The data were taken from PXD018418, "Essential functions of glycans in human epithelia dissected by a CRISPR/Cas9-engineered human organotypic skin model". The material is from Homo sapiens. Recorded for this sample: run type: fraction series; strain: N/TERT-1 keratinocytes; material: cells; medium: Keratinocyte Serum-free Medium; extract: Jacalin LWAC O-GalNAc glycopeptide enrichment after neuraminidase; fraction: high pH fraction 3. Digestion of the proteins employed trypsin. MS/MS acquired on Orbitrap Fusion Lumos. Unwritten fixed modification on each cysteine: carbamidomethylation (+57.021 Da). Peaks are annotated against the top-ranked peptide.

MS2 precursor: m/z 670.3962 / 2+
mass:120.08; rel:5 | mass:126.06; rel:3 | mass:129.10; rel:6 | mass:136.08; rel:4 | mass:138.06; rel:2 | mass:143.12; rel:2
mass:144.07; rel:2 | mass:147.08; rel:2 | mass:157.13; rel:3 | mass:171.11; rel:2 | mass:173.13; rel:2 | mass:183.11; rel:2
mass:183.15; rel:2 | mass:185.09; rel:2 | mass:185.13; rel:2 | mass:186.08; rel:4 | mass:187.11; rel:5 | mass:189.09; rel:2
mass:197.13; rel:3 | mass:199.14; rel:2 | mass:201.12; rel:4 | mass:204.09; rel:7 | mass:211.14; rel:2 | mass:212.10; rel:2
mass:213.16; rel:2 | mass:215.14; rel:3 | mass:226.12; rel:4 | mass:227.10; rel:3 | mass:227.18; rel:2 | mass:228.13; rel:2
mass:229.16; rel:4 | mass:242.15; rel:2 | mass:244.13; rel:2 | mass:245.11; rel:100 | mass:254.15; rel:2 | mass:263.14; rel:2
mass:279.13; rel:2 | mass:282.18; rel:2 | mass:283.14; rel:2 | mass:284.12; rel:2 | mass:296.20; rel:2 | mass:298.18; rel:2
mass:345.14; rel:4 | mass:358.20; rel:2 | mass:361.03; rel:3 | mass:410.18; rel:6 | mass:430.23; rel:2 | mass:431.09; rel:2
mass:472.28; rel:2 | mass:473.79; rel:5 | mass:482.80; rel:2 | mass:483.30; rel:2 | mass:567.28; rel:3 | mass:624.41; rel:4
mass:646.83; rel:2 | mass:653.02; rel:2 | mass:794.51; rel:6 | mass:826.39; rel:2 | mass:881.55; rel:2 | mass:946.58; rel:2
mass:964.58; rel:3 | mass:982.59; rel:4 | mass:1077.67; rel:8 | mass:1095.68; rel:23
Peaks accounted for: y2 245.11 | y3 358.20 | b2 185.09 | b3 298.18 | b6 624.41 | b8 794.51 | b9 881.55 | b10 982.59 | b11 1095.68 | y2-H2O 227.10 | b10-H2O 964.58 | b10-H2O^2 482.80 | b11-H2O 1077.67 | internal GL-CO 143.12 | internal GL 171.11 | internal LS-CO 173.13 | internal LS-H2O 183.11 | internal PI-CO 183.15 | internal ST 189.09 | internal TL-H2O 197.13 | internal VV 199.14 | internal LS 201.12 | internal PI 211.14 | internal TL 215.14 | b10-H2O^2 iso1 483.30
Assignment: SPIKVVGLSTLPE 99%
Modifications: none
Chemical formula: C61H106N14O19
Precursor mass error: +1.5 ppm
From protein: Alcohol dehydrogenase 1 (ADH1, P00330)
Organism: Saccharomyces cerevisiae
Measured neutral mass: 1338.778 Da